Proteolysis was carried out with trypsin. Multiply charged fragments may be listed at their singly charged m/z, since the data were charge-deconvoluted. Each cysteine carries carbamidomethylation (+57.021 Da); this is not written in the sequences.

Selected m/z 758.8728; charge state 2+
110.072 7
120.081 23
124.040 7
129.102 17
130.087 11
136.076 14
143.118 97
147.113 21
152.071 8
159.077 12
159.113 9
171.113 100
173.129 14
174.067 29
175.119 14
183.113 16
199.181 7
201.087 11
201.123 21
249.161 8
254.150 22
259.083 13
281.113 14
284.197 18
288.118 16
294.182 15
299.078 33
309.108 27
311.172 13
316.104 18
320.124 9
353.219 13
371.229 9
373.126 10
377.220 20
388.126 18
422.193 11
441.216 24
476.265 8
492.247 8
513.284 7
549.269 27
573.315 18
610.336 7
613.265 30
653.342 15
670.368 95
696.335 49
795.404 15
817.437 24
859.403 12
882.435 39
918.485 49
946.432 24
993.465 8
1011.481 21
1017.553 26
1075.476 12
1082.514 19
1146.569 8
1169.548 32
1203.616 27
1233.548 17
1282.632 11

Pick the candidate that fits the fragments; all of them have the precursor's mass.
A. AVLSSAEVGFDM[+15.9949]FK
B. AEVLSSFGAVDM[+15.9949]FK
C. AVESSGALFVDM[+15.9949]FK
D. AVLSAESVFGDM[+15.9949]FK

D, i.e. AVLSAESVFGDM[+15.9949]FK.

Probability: 0.99
Peak assignments:
147.113: y1
294.182: y2
441.216: y3
613.265: y5
859.403: y7
946.432: y8
1075.476: y9
1233.548: y11
171.113: b2
284.197: b3
371.229: b4
129.102: y1-18
130.087: y1-17
377.220: y3-64
492.247: y4-64
549.269: y5-64
696.335: y6-64
795.404: y7-64
882.435: y8-64
1011.481: y9-64
1082.514: y10-64
1169.548: y11-64
1282.632: y12-64
353.219: b4-18
143.118: a2
288.118: internal-SAE
320.124: internal-FGD
120.081: imm(F)